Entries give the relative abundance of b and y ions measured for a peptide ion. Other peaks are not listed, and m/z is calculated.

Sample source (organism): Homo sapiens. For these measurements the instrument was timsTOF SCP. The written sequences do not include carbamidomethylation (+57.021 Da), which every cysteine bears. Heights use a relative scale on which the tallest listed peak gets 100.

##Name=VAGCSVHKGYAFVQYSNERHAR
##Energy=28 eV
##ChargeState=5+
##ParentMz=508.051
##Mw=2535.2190
228.134/17 b3,
383.215/5 y3,
388.165/48 b4,
391.704/22 y6^2,
420.213/22 b8^2,
435.220/20 y7^2,
475.197/28 b5,
516.752/86 y8^2,
539.316/26 y4,
565.774/3 b11^2,
574.265/11 b6,
580.781/100 y9^2,
630.316/45 y10^2,
639.308/18 b12^2,
688.843/20 b13^2,
703.850/28 y11^2,
711.324/35 b7,
739.368/21 y12^2,
820.900/20 y13^2,
849.411/16 y14^2,
869.434/3 y7,
896.441/8 b9,
913.458/3 y15^2,
1031.522/8 y17^2,
1032.497/22 y8,
1130.541/13 b11

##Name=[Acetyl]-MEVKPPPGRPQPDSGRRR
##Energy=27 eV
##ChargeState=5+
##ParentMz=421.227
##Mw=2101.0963
303.101/36 b2,
316.191/81 y5^2,
402.169/30 b3,
422.231/100 y7^2,
486.260/31 y8^2,
517.776/51 b9^2,
530.264/24 b4,
534.786/46 y9^2,
544.343/36 y4,
566.303/50 b10^2,
612.837/43 y10^2,
627.317/24 b5,
630.332/89 b11^2,
631.375/20 y5,
641.348/37 y11^2,
678.858/29 b12^2,
689.874/61 y12^2,
738.401/52 y13^2,
786.927/11 y14^2,
843.454/31 y7,
1034.545/12 b9

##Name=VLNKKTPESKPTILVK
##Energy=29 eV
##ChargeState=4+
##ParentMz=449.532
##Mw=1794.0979
213.160/34 b2,
246.181/70 y2,
327.203/37 b3,
335.729/100 y6^2,
359.265/41 y3,
472.349/22 y4,
556.340/40 y10^2,
573.397/19 y5,
583.393/30 b5,
606.864/34 y11^2,
662.385/35 b12^2,
670.450/77 y6,
684.440/6 b6,
798.545/6 y7,
885.577/23 y8,
910.536/13 b8,
1111.672/7 y10,
1340.815/25 y12

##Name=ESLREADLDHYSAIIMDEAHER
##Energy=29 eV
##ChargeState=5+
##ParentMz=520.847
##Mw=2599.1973
304.162/84 y2,
378.667/64 y6^2,
441.220/36 y3,
444.187/51 y7^2,
486.267/7 b4,
512.258/100 y4,
583.775/65 b10^2,
615.310/43 b5,
641.300/56 y5,
744.342/7 b13^2,
756.327/30 y6,
887.368/27 y7

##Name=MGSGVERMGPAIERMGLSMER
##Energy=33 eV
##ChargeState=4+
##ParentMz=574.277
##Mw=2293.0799
412.194/21 y7^2,
432.191/67 b5,
435.202/50 y3,
490.244/84 y8^2,
522.234/38 y4,
611.308/100 y10^2,
635.318/47 y5,
692.340/46 y6,
695.352/56 y12^2,
717.335/9 b7,
723.863/41 y13^2,
736.361/37 b14^2,
789.383/65 y14^2,
823.380/20 y7

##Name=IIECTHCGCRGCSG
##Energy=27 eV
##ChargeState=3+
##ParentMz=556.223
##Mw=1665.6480
227.175/32 b2,
525.687/66 y9^2,
576.211/49 y10^2,
656.226/34 y11^2,
696.255/34 y6,
720.747/100 y12^2,
753.277/57 y7,
777.289/39 y13^2,
913.307/53 y8,
1050.366/25 y9

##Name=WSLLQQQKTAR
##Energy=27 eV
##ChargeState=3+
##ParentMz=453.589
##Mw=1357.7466
347.204/95 y3,
430.241/100 y7^2,
475.299/15 y4,
486.783/66 y8^2,
500.287/28 b4,
543.325/74 y9^2,
586.841/23 y10^2,
603.357/50 y5,
731.416/91 y6,
756.404/50 b6,
859.474/38 y7,
972.559/35 y8